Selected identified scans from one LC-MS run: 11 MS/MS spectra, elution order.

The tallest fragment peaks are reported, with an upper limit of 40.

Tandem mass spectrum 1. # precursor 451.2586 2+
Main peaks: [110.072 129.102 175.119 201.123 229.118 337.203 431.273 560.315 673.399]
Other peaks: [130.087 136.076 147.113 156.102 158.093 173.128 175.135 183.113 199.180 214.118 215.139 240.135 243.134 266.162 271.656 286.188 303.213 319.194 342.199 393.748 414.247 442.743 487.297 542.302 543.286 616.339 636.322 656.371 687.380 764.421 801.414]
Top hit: DLLEQKR
Posterior probability: 99%
Could also be: none close
Modifications: none; Intensity explained: 78%; Taxon: Homo sapiens; Residues whose order the peaks leave open: none
Fragment assignments: 158.093 y1-17, 175.119 y1, 201.123 a2, 215.139 int LE-28, 229.118 b2, 243.134 int LE, 271.656 y4-18(2+), 286.188 y2-17, 303.213 y2, 337.203 y5(2+), 342.199 b3, 393.748 y6(2+), 414.247 y3-17, 431.273 y3, 442.743 parent-17(2+), 542.302 y4-18, 543.286 y4-17, 560.315 y4, 656.371 y5-17, 673.399 y5

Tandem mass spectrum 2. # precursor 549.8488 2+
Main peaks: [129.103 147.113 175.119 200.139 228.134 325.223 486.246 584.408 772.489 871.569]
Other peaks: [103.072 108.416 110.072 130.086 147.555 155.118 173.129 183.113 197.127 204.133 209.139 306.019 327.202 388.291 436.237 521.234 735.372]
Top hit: NIVSTPVKIK
Posterior probability: 99%
Could also be: none close
Modifications: none; Intensity explained: 66%; Taxon: Homo sapiens; Residues whose order the peaks leave open: N1-I2, S4-T5, P6-V7, K8-I9
Fragment assignments: 129.103 y1-18, 130.086 y1-17, 147.113 y1, 197.127 int PV, 200.139 a2, 228.134 b2, 325.223 int PVK, 327.202 b3, 388.291 y3, 584.408 y5, 772.489 y7

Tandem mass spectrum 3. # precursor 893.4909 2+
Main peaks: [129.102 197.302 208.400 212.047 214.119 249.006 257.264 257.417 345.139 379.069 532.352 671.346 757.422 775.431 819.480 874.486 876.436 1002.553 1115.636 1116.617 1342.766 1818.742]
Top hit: VNTENLLQVENTGKVK
Posterior probability: 90%
Could also be: none close
Modifications: none; Intensity explained: 64%; Taxon: Homo sapiens; Residues whose order the peaks leave open: V1-N2, T3-E4, N5-L6, E10-N11, T12-K16
Fragment assignments: 129.102 y1-18, 214.119 b2, 345.139 int NTE, 532.352 y5, 671.346 b6, 757.422 y7-18, 775.431 y7, 874.486 y8, 1002.553 y9, 1115.636 y10, 1342.766 y12

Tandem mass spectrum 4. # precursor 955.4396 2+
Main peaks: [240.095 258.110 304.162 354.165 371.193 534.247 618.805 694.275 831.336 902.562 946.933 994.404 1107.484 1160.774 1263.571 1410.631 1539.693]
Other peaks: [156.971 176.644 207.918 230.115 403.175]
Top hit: QELEFGVIYHC[Carbamidomethyl]TEER
Posterior probability: 99%
Could also be: none close
Modifications: carbamidomethylation on C11; Intensity explained: 85%; Taxon: Homo sapiens; Residues whose order the peaks leave open: Q1-E2, G6-V7, T12-E13, E14-R15
Fragment assignments: 230.115 a2, 240.095 b2-18, 258.110 b2, 304.162 y2, 354.165 b3-17, 371.193 b3, 534.247 y4, 694.275 y5, 831.336 y6, 946.933 parent-17(2+), 994.404 y7, 1107.484 y8, 1263.571 y10, 1410.631 y11, 1539.693 y12

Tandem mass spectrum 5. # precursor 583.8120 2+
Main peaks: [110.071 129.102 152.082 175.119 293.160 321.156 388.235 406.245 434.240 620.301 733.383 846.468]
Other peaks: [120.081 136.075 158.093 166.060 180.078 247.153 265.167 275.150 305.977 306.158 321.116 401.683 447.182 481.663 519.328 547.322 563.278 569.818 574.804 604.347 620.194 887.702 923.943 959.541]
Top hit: FLKTGGETASR
Posterior probability: 90%
Could also be: none close
Modifications: none; Intensity explained: 47%; Taxon: Homo sapiens; Residues whose order the peaks leave open: F1-G5, T8-S10
Fragment assignments: 120.081 imm F, 158.093 y1-17, 175.119 y1, 434.240 y4, 519.328 a5, 547.322 b5, 563.278 y5, 574.804 parent-18(2+), 604.347 b6, 620.301 y6, 733.383 b7

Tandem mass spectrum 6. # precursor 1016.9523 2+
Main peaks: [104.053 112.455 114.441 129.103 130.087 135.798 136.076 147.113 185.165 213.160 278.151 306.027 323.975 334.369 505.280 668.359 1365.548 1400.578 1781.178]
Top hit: VLM[Oxidation]SWGHDEYMYQVMK
Posterior probability: 85%
Could also be: none close
Modifications: oxidation on M3; Intensity explained: 70%; Taxon: Homo sapiens; Residues whose order the peaks leave open: V1-L2, M3-W5, G6-M11, Q13-V14
Fragment assignments: 104.053 imm M, 129.103 y1-18, 130.087 y1-17, 136.076 imm Y, 147.113 y1, 185.165 a2, 213.160 b2, 278.151 y2, 505.280 y4, 1365.548 b11, 1400.578 y11

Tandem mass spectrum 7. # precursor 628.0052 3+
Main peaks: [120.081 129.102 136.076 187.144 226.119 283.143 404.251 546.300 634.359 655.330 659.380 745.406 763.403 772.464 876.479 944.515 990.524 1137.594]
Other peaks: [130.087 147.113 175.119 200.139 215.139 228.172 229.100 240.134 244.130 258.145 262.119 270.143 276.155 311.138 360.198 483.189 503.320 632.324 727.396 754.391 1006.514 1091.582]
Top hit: DKTLSSIFNIEMVKEK
Posterior probability: 99%
Could also be: none close
Modifications: none; Intensity explained: 57%; Taxon: Homo sapiens; Residues whose order the peaks leave open: D1-K2, T3-S6
Fragment assignments: 120.081 imm F, 129.102 y1-18, 130.087 y1-17, 147.113 y1, 187.144 int TL-28, 215.139 int TL, 226.119 b2-18, 228.172 int VK, 244.130 b2, 258.145 y2-18, 262.119 int FN, 276.155 y2, 404.251 y3, 503.320 y4, 632.324 b6, 634.359 y5, 727.396 b7-18, 745.406 b7, 763.403 y6, 876.479 y7, 990.524 y8, 1006.514 b9, 1137.594 y9
Apparently also in the isolation window: YFGDIISVGQR (2+, m/z 627.83): 175.119 y1, 311.138 b2, 360.198 y3, 483.189 b4, 546.300 y5, 659.380 y6, 772.464 y7, 944.515 y9, 1091.582 y10

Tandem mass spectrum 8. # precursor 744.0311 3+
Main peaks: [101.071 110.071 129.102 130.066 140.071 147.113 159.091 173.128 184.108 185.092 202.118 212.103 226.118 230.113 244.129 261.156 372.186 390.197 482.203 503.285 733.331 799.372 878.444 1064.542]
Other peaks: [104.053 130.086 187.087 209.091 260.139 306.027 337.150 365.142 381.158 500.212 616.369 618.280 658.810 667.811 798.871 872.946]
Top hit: QTWTVQNNGHSVMMLLENK
Posterior probability: 90%
Could also be: none close
Modifications: none; Intensity explained: 69%; Taxon: Homo sapiens; Residues whose order the peaks leave open: Q1-T2, W3-H10, S11-V12
Fragment assignments: 101.071 a1, 104.053 imm M, 110.071 imm H, 129.102 y1-18, 130.086 y1-17, 147.113 y1, 159.091 imm W, 187.087 y3-17(2+), 202.118 a2, 212.103 b2-18, 230.113 b2, 244.129 y2-17, 261.156 y2, 372.186 y3-18, 390.197 y3, 500.212 b4-17, 503.285 y4, 616.369 y5, 618.280 b11-18(2+), 667.811 b12-18(2+), 733.331 b13-18(2+), 799.372 y14-17(2+), 878.444 y7, 1064.542 y9

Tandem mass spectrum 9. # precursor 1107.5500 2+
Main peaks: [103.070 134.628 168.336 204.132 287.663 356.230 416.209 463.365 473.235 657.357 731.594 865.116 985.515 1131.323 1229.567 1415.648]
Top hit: KGAVLVC[Carbamidomethyl]AWAEEGADALGPDGK
Posterior probability: 90%
Could also be: none close
Modifications: carbamidomethylation on C7; Intensity explained: 57%; Taxon: Homo sapiens; Residues whose order the peaks leave open: K1-V4, L5-A8, A10-D15, A16-L17, P19-D20, G21-K22
Fragment assignments: 204.132 y2, 356.230 b4, 416.209 y4, 473.235 y5, 657.357 y7, 985.515 b9, 1229.567 y13, 1415.648 y14

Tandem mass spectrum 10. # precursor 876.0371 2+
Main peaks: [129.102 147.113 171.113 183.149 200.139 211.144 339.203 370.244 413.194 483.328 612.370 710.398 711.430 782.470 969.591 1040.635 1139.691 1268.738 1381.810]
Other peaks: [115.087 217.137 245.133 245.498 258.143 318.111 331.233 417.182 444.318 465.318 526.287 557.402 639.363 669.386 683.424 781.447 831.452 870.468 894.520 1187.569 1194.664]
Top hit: VAAKLEVAPISDIIAIK
Posterior probability: 99%
Could also be: none close
Modifications: none; Intensity explained: 77%; Taxon: Homo sapiens; Residues whose order the peaks leave open: V1-A2, A3-K4, P9-D12, A15-I16
Fragment assignments: 129.102 y1-18, 147.113 y1, 171.113 b2, 183.149 int PI-28, 200.139 int AK, 211.144 int PI, 331.233 y3, 370.244 b4, 444.318 y4, 465.318 b5-18, 483.328 b5, 526.287 int PISDI, 557.402 y5, 612.370 b6, 711.430 b7, 782.470 b8, 969.591 y9, 1040.635 y10, 1139.691 y11, 1194.664 b12, 1268.738 y12, 1381.810 y13

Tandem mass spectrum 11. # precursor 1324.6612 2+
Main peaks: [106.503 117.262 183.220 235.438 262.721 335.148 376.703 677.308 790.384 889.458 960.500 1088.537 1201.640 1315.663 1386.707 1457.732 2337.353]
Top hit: IATLDM[Oxidation]SSDQIAANLQAVINEVC[Carbamidomethyl]R
Posterior probability: 90%
Could also be: none close
Modifications: oxidation on M6 and carbamidomethylation on C23; Intensity explained: 74%; Taxon: Homo sapiens; Residues whose order the peaks leave open: I1-I11, N20-V22, C23-R24
Fragment assignments: 335.148 y2, 677.308 y5, 790.384 y6, 889.458 y7, 960.500 y8, 1088.537 y9, 1201.640 y10, 1315.663 y11, 1386.707 y12, 1457.732 y13

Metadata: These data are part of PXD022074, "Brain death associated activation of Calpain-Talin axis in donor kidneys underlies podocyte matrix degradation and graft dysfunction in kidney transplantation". Sample source (organism): Homo sapiens. The sample: run type: fraction series; material: kidney cortex biopsy, pooled; fraction: gel slice 17. Digestion of the proteins employed trypsin. Instrument = Q Exactive HF.